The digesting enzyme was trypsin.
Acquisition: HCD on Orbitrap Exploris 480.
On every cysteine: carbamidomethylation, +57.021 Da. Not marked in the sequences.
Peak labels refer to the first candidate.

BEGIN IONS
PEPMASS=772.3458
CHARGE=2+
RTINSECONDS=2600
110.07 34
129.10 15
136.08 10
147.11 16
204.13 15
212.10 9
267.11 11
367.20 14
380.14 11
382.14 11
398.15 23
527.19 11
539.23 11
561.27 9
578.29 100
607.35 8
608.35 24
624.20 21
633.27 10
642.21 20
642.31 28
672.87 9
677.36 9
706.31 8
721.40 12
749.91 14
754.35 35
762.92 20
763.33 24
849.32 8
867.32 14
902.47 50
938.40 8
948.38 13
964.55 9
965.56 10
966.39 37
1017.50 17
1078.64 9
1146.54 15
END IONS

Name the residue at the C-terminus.
Lysine, K.

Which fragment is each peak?
147.11 (y1) | 204.13 (y2) | 367.20 (y3) | 578.29 (y5) | 677.36 (y6) | 902.47 (y8) | 1017.50 (y9) | 1146.54 (y10) | 642.31 (y11^2+) | 398.15 (b3) | 527.19 (b4) | 642.21 (b5) | 867.32 (b7) | 966.39 (b8) | 129.10 (y1-H2O) | 561.27 (y5-NH3) | 380.14 (b3-H2O) | 624.20 (b5-H2O) | 849.32 (b7-H2O) | 948.38 (b8-H2O) | 938.40 (a8) | 212.10 (internal PN) | 267.11 (internal HE) | 382.14 (internal HED) | 110.07 (Imm-H) | 136.08 (Imm-Y)

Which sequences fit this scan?
EMHEDPQVPNYGK
Conf.: 99%

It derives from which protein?
Methionine aminopeptidase (map_2, A0A174TYG9, Bacteroides thetaiotaomicron), residues 178 to 190; number of other genes with the same peptide: 3.

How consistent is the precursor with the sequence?
That is an error of -0.2 ppm, since the calculated m/z is 772.3459.